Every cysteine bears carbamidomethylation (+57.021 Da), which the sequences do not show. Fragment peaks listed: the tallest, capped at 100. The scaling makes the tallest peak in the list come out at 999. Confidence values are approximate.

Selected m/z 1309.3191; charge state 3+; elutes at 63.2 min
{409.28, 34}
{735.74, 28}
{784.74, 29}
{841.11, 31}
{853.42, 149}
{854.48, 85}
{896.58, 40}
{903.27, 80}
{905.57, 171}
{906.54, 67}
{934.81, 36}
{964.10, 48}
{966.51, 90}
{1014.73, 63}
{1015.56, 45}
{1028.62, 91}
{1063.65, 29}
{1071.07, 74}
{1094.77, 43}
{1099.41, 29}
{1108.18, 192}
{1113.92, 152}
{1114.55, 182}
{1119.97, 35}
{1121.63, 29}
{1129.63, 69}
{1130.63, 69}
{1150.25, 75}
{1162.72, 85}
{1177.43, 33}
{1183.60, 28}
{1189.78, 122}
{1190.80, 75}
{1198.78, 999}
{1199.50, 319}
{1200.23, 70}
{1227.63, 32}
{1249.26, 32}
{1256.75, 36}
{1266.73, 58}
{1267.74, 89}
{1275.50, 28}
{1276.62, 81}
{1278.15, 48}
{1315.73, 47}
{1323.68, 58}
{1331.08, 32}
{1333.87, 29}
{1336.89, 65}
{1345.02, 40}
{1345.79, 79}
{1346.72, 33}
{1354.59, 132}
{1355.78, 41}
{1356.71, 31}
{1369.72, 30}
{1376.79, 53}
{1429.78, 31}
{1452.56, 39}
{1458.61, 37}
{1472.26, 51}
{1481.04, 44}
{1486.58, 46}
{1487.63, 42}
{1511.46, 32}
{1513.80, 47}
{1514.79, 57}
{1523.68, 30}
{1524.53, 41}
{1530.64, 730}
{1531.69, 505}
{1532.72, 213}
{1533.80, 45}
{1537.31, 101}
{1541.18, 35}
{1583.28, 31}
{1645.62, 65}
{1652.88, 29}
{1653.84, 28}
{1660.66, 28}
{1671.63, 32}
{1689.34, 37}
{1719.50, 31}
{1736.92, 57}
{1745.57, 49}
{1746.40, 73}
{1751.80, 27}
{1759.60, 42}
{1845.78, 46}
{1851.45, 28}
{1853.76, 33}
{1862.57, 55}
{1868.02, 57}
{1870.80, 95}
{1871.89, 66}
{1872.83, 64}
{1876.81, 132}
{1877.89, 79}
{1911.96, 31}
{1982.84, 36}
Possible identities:
1) ASSIIDELFQDRFFTREPQDTYHYLPFSLPHR	high, 90%
PTMs: none | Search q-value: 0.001 | Neutral mass: 3924.935 Da | Order taken from the database: A1-D6, E7-D11, F13-R16, P18-Q19, P26-L29, P30-H31
Peak annotations:
409.28  y3
853.42  y7
966.51  y8
1129.63  y9
1266.73  y10
1429.78  y11
1530.64  y12
1645.62  y13
1870.80  y15
1276.62  y20²⁺
1354.59  y21²⁺
903.27  y21³⁺
1113.92  y26³⁺
964.10  b16²⁺
1028.62  b17²⁺
1198.78  b20²⁺
1249.26  b21²⁺
1537.31  b25²⁺
1876.81  b31²⁺
1108.18  y26-H2O³⁺ or y26-NH3³⁺
1189.78  b20-H2O²⁺ or y28³⁺
854.48  y7+i
1531.69  y12+i
1871.89  y15+i

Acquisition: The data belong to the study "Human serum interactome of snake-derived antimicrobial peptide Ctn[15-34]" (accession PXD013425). The biological material was derived from Homo sapiens. The proteins were cleaved with trypsin. Spectra were recorded on LTQ Orbitrap Velos using CID fragmentation. Fragment masses are of low resolution, good to about 0.5 m/z.